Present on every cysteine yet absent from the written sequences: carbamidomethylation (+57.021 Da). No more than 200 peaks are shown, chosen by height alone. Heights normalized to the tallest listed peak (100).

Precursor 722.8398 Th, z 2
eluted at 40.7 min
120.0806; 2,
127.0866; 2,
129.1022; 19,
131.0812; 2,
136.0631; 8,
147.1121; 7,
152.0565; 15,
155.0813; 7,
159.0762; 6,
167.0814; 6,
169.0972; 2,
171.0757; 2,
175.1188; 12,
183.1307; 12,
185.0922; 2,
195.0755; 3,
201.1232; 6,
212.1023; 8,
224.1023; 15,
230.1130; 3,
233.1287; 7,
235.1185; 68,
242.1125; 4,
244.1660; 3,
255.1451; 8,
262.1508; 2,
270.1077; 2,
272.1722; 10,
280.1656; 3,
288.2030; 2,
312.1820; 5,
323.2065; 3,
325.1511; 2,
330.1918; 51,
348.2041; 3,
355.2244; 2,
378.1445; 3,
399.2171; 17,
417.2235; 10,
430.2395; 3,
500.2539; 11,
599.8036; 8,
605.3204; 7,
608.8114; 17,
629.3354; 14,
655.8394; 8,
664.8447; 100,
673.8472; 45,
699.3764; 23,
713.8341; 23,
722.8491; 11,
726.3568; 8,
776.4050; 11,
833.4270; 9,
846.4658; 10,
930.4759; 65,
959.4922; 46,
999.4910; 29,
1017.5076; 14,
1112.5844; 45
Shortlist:
#1 HPLS[Phospho]PGFGAAGTPR - very high
Modified residues: phosphorylation on S4; Molecular formula: C61H94N19O20P; Error: -0.7 ppm; Intensity explained: 53%; Bond coverage: 9 of 13; Species: Homo sapiens
Peak assignments: 235.1185: b2 | 930.4759: y10 | 330.1918: b3-H2O | 673.8472: p-H3PO4²⁺ | 1112.5844: y12-H3PO4 | 999.4910: y11-H3PO4 | 713.8341: p-H2O²⁺ | 629.3354: y7 | 175.1188: y1 | 776.4050: y8 | 500.2539: y11-H3PO4²⁺ | 272.1722: y2 | 833.4270: y9 | 255.1451: y2-NH3 | 212.1023: internal AGT-H2O | 605.3204: y13-H3PO4²⁺ | 155.0813: internal PG | 159.0762: internal GT | 378.1445: internal PLS[Phospho] | 230.1130: internal AGT | 430.2395: y4 | 348.2041: b3 | 120.0806: imm F | 131.0812: internal GT-CO | 127.0866: internal PG-CO

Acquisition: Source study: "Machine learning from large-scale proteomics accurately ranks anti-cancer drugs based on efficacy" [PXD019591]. Sample: Homo sapiens. Protein cleavage by trypsin. The mass spectrometer was Q Exactive Plus.